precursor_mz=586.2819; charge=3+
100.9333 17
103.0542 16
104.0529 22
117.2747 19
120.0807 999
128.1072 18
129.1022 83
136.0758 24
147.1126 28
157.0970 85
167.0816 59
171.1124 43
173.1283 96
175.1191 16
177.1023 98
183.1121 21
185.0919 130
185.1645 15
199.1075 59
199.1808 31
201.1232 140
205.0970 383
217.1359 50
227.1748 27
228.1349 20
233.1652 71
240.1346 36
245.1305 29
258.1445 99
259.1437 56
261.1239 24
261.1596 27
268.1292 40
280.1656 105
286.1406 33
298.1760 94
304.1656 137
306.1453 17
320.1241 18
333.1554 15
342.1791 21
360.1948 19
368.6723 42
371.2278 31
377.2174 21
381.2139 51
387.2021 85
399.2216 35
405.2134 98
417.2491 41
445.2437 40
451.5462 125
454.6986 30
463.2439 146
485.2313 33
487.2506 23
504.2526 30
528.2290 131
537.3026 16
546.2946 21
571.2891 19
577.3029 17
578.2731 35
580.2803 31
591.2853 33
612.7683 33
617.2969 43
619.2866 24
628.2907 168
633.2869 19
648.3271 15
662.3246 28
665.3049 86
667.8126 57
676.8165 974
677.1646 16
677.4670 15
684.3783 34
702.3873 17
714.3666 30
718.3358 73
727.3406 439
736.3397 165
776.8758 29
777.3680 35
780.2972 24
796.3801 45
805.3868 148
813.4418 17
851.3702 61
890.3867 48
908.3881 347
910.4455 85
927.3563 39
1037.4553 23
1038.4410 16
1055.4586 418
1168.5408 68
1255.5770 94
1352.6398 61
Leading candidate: FGVTPSIFGDASDC(+57.02)RK [confident, 99%]
Elemental formula: C76H117N21O25S; Calculated mass: 1755.8250 Da; Mass error: -0.7 ppm; Matched intensity: 85%; Protein match: OmpA family protein (DWX27_06550, A0A3E4I2T6); Residues: 195-210; Taxon: Bacteroides intestinalis
Peak annotations: 120.0807 [imm F], 129.1022 [y1-H2O], 147.1126 [y1], 157.0970 [GV internal], 167.0816 [PS-H2O internal], 171.1124 [TP-CO internal], 173.1283 [VT-CO internal], 177.1023 [a2], 183.1121 [VT-H2O internal], 185.0919 [PS internal], 199.1075 [TP internal], 201.1232 [VT internal], 205.0970 [b2], 233.1652 [IF-CO internal], 240.1346 [GVT-H2O internal], 258.1445 [GVT internal], 261.1596 [IF internal], 268.1292 [TPS-H2O internal], 280.1656 [VTP-H2O internal], 286.1406 [TPS internal], 298.1760 [VTP internal], 304.1656 [b3], 320.1241 [FGD internal], 333.1554 [y5^2], 368.6723 [y6^2], 377.2174 [a4], 387.2021 [b4-H2O], 399.2216 [TPSI internal], 405.2134 [b4], 445.2437 [PSIF internal], 454.6986 [y8^2], 463.2439 [y3], 485.2313 [y13^3], 528.2290 [y9^2], 571.2891 [b6-H2O], 578.2731 [y4], 580.2803 [p-H2O^3], 617.2969 [PSIFGD internal], 619.2866 [y11-H2O^2], 628.2907 [y11^2], 665.3049 [y5], 667.8126 [y12-H2O^2], 676.8165 [y12^2], 684.3783 [b7-H2O], 702.3873 [b7], 718.3358 [y6-H2O], 727.3406 [y13^2], 736.3397 [y6], 776.8758 [y14^2], 796.3801 [y15-H2O^2], 805.3868 [y15^2], 851.3702 [y7], 890.3867 [y8-H2O], 908.3881 [y8], 1037.4553 [y9-H2O], 1038.4410 [y9-NH3], 1055.4586 [y9], 1168.5408 [y10], 1255.5770 [y11]

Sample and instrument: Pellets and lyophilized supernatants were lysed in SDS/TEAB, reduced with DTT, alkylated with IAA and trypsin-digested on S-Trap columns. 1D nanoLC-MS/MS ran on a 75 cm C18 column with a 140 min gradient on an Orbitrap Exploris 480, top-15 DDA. Proteins were cut into peptides with trypsin. The mass spectrometer used was Orbitrap Exploris 480, with HCD as the fragmentation method.